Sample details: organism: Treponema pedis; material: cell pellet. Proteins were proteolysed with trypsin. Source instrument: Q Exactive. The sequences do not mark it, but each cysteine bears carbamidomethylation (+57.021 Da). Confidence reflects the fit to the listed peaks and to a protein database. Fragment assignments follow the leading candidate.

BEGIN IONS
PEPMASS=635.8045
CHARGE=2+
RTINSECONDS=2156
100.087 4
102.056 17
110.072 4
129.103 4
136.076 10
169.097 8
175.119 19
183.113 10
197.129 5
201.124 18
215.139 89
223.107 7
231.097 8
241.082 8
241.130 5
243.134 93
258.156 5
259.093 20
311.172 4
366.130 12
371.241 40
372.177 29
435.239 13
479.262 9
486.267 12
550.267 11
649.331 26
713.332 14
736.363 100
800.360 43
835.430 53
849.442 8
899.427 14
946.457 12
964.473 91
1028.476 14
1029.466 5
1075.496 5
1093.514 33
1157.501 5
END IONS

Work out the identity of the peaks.
736.36	y6-CH4SO
243.13	b2
964.47	y8-CH4SO
215.14	a2
835.43	y7-CH4SO
800.36	y6
371.24	y3-CH4SO
1093.51	y9-CH4SO
372.18	b3
649.33	y5-CH4SO
175.12	y1
102.06	imm(E)
1028.48	y8
713.33	y5
899.43	y7
435.24	y3
486.27	y4-CH4SO
366.13	internal-SYD
550.27	y4
136.08	imm(Y)
1157.50	y9
258.16	y2-CH4SO

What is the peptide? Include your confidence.
IEEVSYDIM(ox)R
Confidence in the match: 0.99

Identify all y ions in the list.
y1, y3, y4, y5, y6, y7, y8 and y9.